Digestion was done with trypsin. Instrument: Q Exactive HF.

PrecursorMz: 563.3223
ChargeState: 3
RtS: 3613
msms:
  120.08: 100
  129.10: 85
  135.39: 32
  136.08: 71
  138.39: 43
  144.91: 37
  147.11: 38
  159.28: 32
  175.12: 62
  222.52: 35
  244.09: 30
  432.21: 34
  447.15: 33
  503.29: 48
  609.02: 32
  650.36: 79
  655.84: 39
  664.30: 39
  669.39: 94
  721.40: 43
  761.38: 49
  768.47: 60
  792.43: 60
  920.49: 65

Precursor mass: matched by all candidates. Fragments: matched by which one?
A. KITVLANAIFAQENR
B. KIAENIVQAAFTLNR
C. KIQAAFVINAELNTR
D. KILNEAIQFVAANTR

The peptide is KIAENIVQAAFTLNR (B).

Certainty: very strong, 99%
Labelled peaks: 120.08 F immonium, 175.12 y1, 503.29 y4, 650.36 y5, 669.39 b6, 721.40 y6, 768.47 b7, 792.43 y7, 920.49 y8